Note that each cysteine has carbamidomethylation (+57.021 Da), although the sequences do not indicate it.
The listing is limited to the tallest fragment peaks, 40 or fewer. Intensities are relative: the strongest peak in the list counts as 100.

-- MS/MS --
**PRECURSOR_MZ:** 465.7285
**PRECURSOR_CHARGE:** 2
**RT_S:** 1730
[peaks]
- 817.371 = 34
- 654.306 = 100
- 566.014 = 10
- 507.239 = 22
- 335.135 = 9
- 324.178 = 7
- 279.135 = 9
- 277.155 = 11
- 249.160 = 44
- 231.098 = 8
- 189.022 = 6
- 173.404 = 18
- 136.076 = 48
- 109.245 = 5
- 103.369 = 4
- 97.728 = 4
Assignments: 507.239 y4, 654.306 y5, 817.371 y6, 277.155 b2, 249.160 a2, 136.076 immonium Y
Peptide call: LYFNMSR
Est. probability: 99%
Alternative assignments: none in contention
Modified residues: none
Monoisotopic mass: 929.4429 Da
Share of listed intensity explained: 77%
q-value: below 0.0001
Source protein: Amino acid permease (FEAC_28710, A0A0D8FQ45)
Position in protein: 323-329

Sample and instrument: Biological source: Ferrimicrobium acidiphilum DSM 19497. Sample details: strain: DSM 19497; material: cells. The protease here was trypsin. Fragmentation was carried out by HCD, with Orbitrap Fusion as the instrument.